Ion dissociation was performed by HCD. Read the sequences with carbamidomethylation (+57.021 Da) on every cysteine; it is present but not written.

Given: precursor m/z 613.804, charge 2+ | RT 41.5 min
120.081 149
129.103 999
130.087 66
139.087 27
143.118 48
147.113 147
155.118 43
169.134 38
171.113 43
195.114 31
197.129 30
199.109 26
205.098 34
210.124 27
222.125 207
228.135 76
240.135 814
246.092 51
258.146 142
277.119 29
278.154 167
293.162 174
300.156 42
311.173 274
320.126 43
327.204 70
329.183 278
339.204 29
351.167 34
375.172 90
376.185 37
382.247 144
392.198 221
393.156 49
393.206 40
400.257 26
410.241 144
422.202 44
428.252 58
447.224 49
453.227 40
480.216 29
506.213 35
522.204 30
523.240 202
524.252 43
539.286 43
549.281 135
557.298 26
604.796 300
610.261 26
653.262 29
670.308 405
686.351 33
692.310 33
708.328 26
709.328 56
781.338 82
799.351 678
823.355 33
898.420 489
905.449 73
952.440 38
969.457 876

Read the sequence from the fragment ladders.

With m/z 613.804 and charge 2+, the precursor has a neutral mass of 1225.593 Da.

Here is the y series, read from the C-terminus and starting from water plus a proton (19.018):
y1 147.113: +128.095 = K
y2 278.154: +131.041 = M
y3 392.198: +114.044 = N
y4 523.240: +131.042 = M
y5 670.308: +147.068 = F
y6 799.351: +129.043 = E
y7 898.420: +99.069 = V
y8 969.457: +71.037 = A
Difference between MH+ and the last y ion: 257.14 = a mass that would fit E + K, or R + T

b-ion series, N-terminus onward, starting at 1.007 (a proton):
b2 258.146: +257.139 = a mass that would fit E + K, or R + T
b3 329.183: +71.037 = A
b4 428.252: +99.069 = V
b5 557.298: +129.046 = E

Sequence with mass gaps: [257.139 Da]AVEFMNMK.

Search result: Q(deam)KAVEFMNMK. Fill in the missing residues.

257.139: Q(deam)K, 257.138 by calculation
The peptide's calculated mass is 1225.584 Da.

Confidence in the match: very strong
Fragment ions: 147.113 (y_1 +K) | 278.154 (y_2 +M) | 392.198 (y_3 +N) | 523.240 (y_4 +M) | 670.308 (y_5 +F) | 799.351 (y_6 +E) | 898.420 (y_7 +V) | 969.457 (y_8 +A) | 549.281 (y_9++ +K) | 258.146 (b_2 +Q(deam)K) | 329.183 (b_3 +A) | 428.252 (b_4 +V) | 557.298 (b_5 +E) | 129.103 (y_1-H2O) | 130.087 (y_1-NH3) | 375.172 (y_3-NH3) | 506.213 (y_4-NH3) | 781.338 (y_6-H2O) | 240.135 (b_2-H2O) | 311.173 (b_3-H2O) | 410.241 (b_4-H2O) | 539.286 (b_5-H2O) | 686.351 (b_6-H2O) | 400.257 (a_4) | 604.796 (precursor-H2O++) | 143.118 (internal AV-CO) | 171.113 (internal AV) | 246.092 (internal MN) | 277.119 (internal EF) | 300.156 (internal AVE) | 376.185 (internal VEF) | 447.224 (internal AVEF) | 522.204 (internal EFMN) | 120.081 (imm F)